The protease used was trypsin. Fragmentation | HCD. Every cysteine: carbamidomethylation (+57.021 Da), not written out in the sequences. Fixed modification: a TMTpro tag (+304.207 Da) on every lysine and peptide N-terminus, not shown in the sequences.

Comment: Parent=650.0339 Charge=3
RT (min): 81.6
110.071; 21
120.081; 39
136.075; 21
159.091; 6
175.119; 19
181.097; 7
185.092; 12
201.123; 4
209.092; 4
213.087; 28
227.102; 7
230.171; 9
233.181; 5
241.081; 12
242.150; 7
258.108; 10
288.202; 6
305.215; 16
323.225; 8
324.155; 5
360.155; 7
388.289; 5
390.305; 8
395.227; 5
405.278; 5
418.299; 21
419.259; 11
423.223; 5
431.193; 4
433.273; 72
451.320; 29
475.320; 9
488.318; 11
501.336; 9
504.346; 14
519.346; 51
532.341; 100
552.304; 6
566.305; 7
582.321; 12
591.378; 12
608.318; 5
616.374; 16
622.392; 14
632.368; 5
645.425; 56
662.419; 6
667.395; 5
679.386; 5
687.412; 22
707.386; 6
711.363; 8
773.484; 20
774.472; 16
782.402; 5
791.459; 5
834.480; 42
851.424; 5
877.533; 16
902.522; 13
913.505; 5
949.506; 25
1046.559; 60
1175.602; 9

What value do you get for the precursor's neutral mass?
1947.080 Da, the result of (m/z minus 1.00728) times 3.

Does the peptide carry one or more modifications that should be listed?
None to report.

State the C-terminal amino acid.
Arginine, symbol R.

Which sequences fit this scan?
1) QVLQEPDFAQSLLR	99%

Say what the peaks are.
* 120.08 = imm(F)
* 175.12 = y1
* 185.09 = internal PD-CO
* 201.12 = internal SL
* 209.09 = internal EP-H2O
* 213.09 = internal PD
* 227.10 = internal EP
* 242.15 = internal LQ
* 258.11 = internal QE
* 288.20 = y2
* 305.22 = intact tag
* 360.16 = internal PDF
* 405.28 = a1
* 431.19 = internal PDFA
* 433.27 = b1
* 488.32 = y4
* 504.35 = a2
* 532.34 = b2
* 616.37 = y5
* 645.43 = b3
* 687.41 = y6
* 773.48 = b4
* 834.48 = y7
* 902.52 = b5
* 949.51 = y8
* 1046.56 = y9
* 1175.60 = y10

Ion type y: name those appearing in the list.
y1, y2, y4, y5, y6, y7, y8, y9 and y10.

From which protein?
Frizzled-3 (FZD3, Q9NPG1), residues 525 to 538.

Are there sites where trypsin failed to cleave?
No site was missed.